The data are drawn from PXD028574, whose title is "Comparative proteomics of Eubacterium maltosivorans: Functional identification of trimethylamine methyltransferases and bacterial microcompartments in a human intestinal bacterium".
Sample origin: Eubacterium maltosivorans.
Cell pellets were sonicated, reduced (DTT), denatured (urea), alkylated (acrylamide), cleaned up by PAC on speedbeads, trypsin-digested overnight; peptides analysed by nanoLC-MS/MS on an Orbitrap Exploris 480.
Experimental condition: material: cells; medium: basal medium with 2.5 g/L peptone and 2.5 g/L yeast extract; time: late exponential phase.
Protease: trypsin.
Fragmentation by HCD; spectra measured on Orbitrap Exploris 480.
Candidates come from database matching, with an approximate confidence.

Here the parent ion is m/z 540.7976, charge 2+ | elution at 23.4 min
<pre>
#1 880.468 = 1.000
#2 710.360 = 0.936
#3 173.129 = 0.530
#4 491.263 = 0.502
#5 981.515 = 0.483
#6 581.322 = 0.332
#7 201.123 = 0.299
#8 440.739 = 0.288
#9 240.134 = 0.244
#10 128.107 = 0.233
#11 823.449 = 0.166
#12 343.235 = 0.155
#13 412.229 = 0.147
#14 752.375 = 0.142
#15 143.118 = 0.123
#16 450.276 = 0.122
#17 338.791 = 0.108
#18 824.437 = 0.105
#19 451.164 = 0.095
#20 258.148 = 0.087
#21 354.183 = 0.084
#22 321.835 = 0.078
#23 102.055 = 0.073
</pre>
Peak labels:
mz,ion
450.276,y3+ +FRK
581.322,y4+ +M
710.360,y5+ +E
823.449,y6+ +I
412.229,y6++
880.468,y7+ +G
440.739,y7++
981.515,y8+ +T
491.263,y8++
201.123,b2+ +VT
258.148,b3+ +G
240.134,b3-H2O+
173.129,a2+
102.055,Imm-E
Leading candidate: VTGIEMFRK (prob. 99%)
Molecular formula: C48H81N13O13S | Source protein: Elongation factor Tu (tuf, A0A2A5TGZ6) | Protein's organism: Eubacterium maltosivorans | Measured neutral mass: 1079.581 Da | Cleavage: one end was not made by the enzyme | Residues the ladder does not order: F7-K9